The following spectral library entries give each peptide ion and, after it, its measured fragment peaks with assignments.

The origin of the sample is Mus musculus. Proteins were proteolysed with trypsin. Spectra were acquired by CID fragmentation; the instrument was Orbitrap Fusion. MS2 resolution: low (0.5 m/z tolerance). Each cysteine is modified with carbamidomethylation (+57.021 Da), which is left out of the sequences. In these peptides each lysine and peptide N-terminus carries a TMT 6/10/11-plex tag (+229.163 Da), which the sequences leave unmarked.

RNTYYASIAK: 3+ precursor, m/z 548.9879
360.4 6
376.4 32 y1
446.6 7
447.4 100 y2
450.3 12
464.3 26 b5^2
486.0 10
499.9 45 b6^2
517.0 12
520.8 5
525.8 5
527.9 8
528.7 14
529.5 8
530.8 8
533.8 8
534.4 41 b7-H2O^2
540.0 10
542.6 6
543.3 70
560.6 15 y3
577.1 6
585.9 13
591.0 15 b8-H2O^2
600.0 39 b8^2
635.5 23 b9^2
644.6 5
647.5 32 y4
708.6 6
718.6 13 y5
744.3 36
745.4 17
746.1 26
747.6 8 b4-NH3
764.6 5 b4
881.7 6 y6
927.7 7 b5
998.6 9 b6
1067.8 5
1085.8 9 b7
Confidence: high

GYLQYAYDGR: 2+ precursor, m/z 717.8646
230.3 4
232.3 26 y2
287.3 3 b1
359.4 3
360.4 3
376.4 3
422.5 4 a2
450.5 8 b2
563.5 9 b3
581.4 4 y5
615.6 4
616.6 3
686.7 3
687.6 4
691.6 21 b4
709.2 12 precursor-H2O^2
744.6 6 y6
819.7 4
820.7 4
826.6 3 a5
854.6 15 b5
872.6 6 y7
925.7 19 b6
975.7 4
976.8 5
977.8 3
985.6 8 y8
1075.8 5
1076.8 4
1088.7 9 b7
1148.6 4 y9
1203.7 100 b8
1204.7 5 b8 13C
1205.7 9
1260.8 6 b9
1276.8 9
1277.8 16
1278.7 15
1279.8 14
1280.7 17
Confidence: high

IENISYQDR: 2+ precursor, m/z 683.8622
230.2 8
290.2 4 y2
343.4 13 b1
384.6 4
444.3 6 a2
472.6 15 b2
547.2 4
558.5 4 a3
581.4 7 y4
586.5 22 b3
617.6 4
651.4 6 y5-NH3
652.1 20
662.4 4
663.4 15
664.1 5
666.3 5
668.0 100
669.2 12
671.6 5 a4
675.2 45 precursor-H2O^2
699.7 20 b4
768.6 10 b5-H2O
781.5 5 y6
786.6 13 b5
895.4 26 y7
915.3 4
931.6 6 b6-H2O
949.7 7 b6
1024.6 21 y8
1077.7 11 b7
1137.8 11
1192.7 59 b8
1193.6 4 b8 13C
1194.5 6
1208.8 11
1209.7 17
1210.7 17
1211.8 14
1212.7 18
Confidence: high

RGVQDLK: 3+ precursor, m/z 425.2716
222.2 2 b2^2
230.2 7
249.2 4
257.9 2
271.7 2
321.8 4
327.3 2
335.7 7 b4^2
344.6 14
348.9 2
357.5 11
376.4 35 y1
384.7 5
392.6 2
393.3 100 b5^2
402.3 2
411.4 2
415.6 15
416.7 3
419.5 10 precursor-H2O^3
444.4 5
445.4 2
449.9 3 b6^2
458.9 11
489.5 49 y2
497.5 2
523.0 4
525.5 13 b3-NH3
542.5 3 b3
550.1 4
551.2 5
558.8 32
559.7 39
560.4 16
586.6 3
587.6 3
604.5 11 y3
653.6 3
768.5 7 b5-NH3
785.6 4 b5
Confidence: high